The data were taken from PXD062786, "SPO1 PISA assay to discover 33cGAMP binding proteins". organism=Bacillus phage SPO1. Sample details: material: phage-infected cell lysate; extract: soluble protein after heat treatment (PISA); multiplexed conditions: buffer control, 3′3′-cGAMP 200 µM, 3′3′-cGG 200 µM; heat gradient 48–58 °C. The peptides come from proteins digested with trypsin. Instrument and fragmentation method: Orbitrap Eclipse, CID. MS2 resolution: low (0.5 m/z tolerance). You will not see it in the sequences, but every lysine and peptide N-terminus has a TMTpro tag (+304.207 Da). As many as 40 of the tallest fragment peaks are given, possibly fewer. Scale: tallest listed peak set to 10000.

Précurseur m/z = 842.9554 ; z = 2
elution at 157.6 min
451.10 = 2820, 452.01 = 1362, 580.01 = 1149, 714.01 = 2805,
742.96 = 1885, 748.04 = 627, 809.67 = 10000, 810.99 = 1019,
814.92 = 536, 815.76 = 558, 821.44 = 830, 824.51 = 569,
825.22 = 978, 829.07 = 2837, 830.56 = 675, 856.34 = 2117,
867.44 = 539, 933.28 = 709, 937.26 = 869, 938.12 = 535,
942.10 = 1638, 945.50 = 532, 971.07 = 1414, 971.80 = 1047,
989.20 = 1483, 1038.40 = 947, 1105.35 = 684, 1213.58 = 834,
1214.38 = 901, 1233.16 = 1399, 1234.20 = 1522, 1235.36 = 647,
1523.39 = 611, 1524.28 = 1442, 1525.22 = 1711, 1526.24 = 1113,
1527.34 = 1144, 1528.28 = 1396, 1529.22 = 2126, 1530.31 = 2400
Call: FFDDIYEK [0.99]
Molecular formula: C68[13C]14H119N11[15N]4O22
Calculated monoisotopic mass: 1683.9005 Da
Precursor error: -2.5 ppm
Matched intensity: 38%
Bond coverage: 6 of 7
Neutral mass: 1683.896 Da
Peak assignments: y(1) 451.10 | y(2) 580.01 | b(3) 714.01 | y(3) 742.96 | b(4)-H2O 810.99 | b(4) 829.07 | y(4) 856.34 | b(5) 942.10 | y(5) 971.07 | b(6) 1105.35 | y(7) 1233.16 | b(7) 1234.20 | b(7) M+1 1235.36